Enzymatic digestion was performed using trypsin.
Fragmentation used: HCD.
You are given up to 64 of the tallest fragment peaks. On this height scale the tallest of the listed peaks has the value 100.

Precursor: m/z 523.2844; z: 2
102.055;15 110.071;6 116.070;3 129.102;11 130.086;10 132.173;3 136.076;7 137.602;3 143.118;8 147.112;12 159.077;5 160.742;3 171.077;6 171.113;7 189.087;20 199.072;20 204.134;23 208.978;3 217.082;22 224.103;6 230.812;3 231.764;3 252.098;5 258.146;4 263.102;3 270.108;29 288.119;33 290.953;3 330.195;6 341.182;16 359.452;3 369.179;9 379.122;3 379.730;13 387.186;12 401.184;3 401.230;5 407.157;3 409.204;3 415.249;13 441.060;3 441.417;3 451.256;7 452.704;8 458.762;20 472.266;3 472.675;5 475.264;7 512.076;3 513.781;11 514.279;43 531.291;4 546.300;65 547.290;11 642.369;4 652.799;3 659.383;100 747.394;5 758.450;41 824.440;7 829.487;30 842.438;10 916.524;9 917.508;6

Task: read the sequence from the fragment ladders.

Precursor at m/z 523.2844 and 2+, hence neutral mass 1044.554 Da.

y fragments, read from the C-terminus, starting with one water and one proton (19.018):
y1 147.112: +128.094 = K
y2 204.134: +57.022 = G
y4 475.264: +271.130 = a gap that fits D + R (order open)
y5 546.300: +71.036 = A
y6 659.383: +113.083 = L/I
y7 758.450: +99.067 = V
y8 829.487: +71.037 = A
y9 916.524: +87.037 = S
What is left from the last y ion to MH+: 129.04 = E

b ions, from the N-terminus, starting at a proton (1.007):
b2 217.082: +216.075 = a gap that fits D + T, or E + S (order open)
b3 288.119: +71.037 = A
b4 387.186: +99.067 = V
b? 842.438: +455.252 = a stretch that the mass alone does not identify
Between the last b ion and the whole peptide (MH+ - H2O): 185.11 = a gap that fits G + K (order open)

What the steps support is ESAVLA(271.130 Da)GK; they leave the rest open. I and L are not distinguished.

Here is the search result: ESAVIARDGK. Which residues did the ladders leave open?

RD weighs 271.128, for the gap of 271.130.
Peptide mass: 1044.556 Da (calculated).

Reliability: almost certain
Explained peaks: a1 102.055; y1-H2O 129.102; y1-NH3 130.086; internal-AV-CO 143.118; y1 147.112; internal-SA 159.077; internal-AV 171.113; a2 189.087; b2-H2O 199.072; y2 204.134; b2 217.082; internal-SAV 258.146; b3-H2O 270.108; b3 288.119; y6^2 330.195; b4-H2O 369.179; y7^2 379.730; b4 387.186; y8^2 415.249; y9^2 458.762; y4 475.264; precursor-H2O^2 514.279; y5 546.300; y6 659.383; y7 758.450; y8 829.487; b8 842.438; y9 916.524